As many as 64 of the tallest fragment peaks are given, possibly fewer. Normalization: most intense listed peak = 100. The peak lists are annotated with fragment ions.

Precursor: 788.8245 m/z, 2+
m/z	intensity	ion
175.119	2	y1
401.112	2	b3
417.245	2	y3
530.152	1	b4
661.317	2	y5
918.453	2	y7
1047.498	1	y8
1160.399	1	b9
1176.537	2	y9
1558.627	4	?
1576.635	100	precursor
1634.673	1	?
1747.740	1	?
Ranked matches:
  C[+39.9949]EQEEEKEDLER - 40%
Neutral mass: 1575.634 Da

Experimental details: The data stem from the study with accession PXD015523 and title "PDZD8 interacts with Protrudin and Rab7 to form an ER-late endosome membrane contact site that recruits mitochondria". Species of origin: Homo sapiens. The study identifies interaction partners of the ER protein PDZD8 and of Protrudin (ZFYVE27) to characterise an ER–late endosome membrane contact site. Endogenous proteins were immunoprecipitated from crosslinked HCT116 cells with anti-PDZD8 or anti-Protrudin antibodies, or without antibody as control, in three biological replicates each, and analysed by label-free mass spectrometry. The sample: strain: HCT116; material: cells; treatment: DSP crosslinking; extract: immunoprecipitation, on-bead tryptic digest. Enzyme used for proteolysis: trypsin. These spectra were measured on Q Exactive Plus. Fragment peaks have been charge-reduced to 1+ wherever their charge could be determined.